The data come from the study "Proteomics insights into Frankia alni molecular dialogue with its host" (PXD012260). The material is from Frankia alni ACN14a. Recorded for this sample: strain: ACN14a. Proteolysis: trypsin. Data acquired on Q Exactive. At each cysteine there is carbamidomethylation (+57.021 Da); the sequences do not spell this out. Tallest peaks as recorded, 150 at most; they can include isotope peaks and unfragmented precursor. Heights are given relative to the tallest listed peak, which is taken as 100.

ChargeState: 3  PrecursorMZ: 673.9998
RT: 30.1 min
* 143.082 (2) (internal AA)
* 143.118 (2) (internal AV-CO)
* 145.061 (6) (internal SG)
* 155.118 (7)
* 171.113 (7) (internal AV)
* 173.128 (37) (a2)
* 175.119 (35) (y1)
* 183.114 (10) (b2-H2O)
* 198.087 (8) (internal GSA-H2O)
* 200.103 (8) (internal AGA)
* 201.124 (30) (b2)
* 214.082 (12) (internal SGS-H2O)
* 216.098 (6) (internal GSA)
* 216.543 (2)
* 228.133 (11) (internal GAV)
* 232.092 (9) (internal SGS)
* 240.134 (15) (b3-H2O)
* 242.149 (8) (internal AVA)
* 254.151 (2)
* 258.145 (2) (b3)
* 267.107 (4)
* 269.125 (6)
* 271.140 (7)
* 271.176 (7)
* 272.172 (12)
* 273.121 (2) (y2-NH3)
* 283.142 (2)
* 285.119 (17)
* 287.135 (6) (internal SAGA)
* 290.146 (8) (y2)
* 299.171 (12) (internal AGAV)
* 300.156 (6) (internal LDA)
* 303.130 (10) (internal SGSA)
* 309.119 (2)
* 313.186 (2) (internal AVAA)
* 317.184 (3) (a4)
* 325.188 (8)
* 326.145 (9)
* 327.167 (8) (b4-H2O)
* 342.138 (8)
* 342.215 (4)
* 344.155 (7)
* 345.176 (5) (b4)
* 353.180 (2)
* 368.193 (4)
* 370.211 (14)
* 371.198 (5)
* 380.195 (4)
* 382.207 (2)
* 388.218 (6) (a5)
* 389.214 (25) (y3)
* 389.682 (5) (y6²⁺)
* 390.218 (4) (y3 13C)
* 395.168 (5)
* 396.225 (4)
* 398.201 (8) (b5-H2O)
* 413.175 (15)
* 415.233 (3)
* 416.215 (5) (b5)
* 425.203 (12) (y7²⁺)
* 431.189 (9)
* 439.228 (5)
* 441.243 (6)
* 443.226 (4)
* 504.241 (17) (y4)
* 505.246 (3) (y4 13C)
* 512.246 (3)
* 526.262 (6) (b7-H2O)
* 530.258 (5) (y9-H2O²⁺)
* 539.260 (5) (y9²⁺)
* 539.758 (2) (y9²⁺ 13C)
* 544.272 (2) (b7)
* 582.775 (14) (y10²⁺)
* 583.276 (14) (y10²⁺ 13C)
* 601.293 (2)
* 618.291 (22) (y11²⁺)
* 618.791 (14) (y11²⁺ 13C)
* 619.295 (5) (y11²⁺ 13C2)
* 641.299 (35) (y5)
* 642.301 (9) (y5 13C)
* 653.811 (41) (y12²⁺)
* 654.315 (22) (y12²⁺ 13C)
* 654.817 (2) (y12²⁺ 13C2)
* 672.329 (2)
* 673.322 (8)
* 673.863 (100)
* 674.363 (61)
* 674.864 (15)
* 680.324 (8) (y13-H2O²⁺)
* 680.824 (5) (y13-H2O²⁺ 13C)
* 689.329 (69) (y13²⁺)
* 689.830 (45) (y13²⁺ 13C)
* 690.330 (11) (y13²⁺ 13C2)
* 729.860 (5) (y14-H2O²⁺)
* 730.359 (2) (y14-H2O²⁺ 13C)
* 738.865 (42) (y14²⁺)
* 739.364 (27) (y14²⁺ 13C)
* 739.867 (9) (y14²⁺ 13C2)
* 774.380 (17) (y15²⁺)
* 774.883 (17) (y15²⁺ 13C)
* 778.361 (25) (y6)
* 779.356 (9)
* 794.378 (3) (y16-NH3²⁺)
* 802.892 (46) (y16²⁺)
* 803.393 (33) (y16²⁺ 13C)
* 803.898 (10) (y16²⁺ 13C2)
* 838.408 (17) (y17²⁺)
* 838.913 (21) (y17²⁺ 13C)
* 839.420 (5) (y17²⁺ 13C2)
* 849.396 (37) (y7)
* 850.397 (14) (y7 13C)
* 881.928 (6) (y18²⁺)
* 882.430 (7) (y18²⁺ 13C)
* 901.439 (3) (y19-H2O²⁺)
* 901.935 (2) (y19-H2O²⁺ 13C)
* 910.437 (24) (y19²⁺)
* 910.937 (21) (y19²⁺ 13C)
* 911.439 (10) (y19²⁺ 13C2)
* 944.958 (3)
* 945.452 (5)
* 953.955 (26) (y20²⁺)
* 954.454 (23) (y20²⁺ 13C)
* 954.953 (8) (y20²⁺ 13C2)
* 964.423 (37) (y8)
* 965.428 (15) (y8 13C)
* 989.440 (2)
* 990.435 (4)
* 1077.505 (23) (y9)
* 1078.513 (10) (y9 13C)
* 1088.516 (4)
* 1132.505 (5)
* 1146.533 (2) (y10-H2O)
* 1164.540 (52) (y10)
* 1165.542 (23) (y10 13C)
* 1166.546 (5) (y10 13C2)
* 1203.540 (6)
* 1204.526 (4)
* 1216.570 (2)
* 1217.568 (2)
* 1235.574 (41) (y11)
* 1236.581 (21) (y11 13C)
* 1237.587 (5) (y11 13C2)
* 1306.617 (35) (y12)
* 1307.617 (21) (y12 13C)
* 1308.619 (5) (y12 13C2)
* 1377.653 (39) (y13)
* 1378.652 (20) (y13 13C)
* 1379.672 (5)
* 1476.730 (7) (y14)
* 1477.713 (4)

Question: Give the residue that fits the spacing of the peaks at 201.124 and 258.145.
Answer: The peaks are 57.021 apart, matching glycine (G) with residue mass 57.021.

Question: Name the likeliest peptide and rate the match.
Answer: LSGSAGAVAAASLDAHHDVDR, 0.99

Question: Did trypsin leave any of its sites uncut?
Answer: None.

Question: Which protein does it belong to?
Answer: Ribosome hibernation promoting factor (hpf, Q0RR58), residues 233 to 253.

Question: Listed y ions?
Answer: y1, y2, y3, y4, y5, y6, y7, y8, y9, y10, y11, y12, y13, y14, y15, y16, y17, y18, y19 and y20.

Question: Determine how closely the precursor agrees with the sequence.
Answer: That is an error of +0.3 ppm, since the calculated m/z is 673.9996.